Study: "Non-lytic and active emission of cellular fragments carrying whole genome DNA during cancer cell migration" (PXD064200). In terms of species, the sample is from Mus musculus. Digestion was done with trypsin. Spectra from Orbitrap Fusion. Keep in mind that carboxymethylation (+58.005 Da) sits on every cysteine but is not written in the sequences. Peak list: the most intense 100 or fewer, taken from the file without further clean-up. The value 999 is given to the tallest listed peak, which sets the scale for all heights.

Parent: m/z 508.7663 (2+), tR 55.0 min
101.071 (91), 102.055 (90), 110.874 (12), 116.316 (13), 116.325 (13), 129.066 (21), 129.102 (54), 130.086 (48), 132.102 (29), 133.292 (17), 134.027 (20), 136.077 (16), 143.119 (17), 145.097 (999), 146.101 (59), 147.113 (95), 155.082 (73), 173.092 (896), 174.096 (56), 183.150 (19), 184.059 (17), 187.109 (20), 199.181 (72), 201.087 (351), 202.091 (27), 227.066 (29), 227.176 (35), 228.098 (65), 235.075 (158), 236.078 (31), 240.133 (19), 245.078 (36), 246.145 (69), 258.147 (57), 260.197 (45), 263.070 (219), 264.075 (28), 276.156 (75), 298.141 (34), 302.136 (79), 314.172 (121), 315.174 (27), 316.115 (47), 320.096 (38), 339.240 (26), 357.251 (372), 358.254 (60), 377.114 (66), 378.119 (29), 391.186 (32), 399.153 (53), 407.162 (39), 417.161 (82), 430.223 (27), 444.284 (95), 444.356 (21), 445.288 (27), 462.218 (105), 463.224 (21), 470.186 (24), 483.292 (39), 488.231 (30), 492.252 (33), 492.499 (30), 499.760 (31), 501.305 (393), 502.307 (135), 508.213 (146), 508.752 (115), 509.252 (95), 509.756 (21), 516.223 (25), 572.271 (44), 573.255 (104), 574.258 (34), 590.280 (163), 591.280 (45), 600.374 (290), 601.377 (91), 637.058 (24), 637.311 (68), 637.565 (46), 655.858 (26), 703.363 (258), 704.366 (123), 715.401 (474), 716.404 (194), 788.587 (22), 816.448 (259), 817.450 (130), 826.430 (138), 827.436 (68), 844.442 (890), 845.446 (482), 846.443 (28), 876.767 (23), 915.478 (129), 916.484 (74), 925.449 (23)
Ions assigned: 145.097 (a2); 173.092 (b2); 844.442 (y8); 845.446 (y8 iso1); 715.401 (y7); 501.305 (y5); 357.251 (y3); 201.087 (AE internal); 600.374 (y6); 716.404 (y7 iso1); 826.430 (y8-H2O); 502.307 (y5 iso1); 915.478 (y9); 573.255 (b6); 147.113 (y1); 444.284 (y4); 601.377 (y6 iso1); 102.055 (imm(E)); 417.161 (b4); 302.136 (b3); 916.484 (y9 iso1); 155.082 (b2-H2O); 827.436 (y8-H2O iso1); 358.254 (y3 iso1); 146.101 (a2 iso1); 174.096 (b2 iso1); 129.102 (y1-H2O); 399.153 (b4-H2O); 130.086 (y1-NH3); 316.115 (AED internal); 260.197 (y2); 483.292 (y5-H2O); 245.078 (ED internal); 574.258 (b6 iso1); 499.760 (precursor-H2O++); 227.066 (ED-H2O internal); 846.443 (y8 iso2); 202.091 (AE internal iso1); 445.288 (y4 iso1); 339.240 (y3-H2O)
Rank 1: TAEDVGSPLK, probability 99%
Modified residues: none
Chemical formula: C43H73N11O17
Error: -0.5 ppm
Bond coverage: 9 of 9
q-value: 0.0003
Protein match: Integrin alpha-3 (Itga3, Q62470)
Protein positions: 789-798
Measured neutral mass: 1015.518 Da
Residues whose order the peaks leave open: none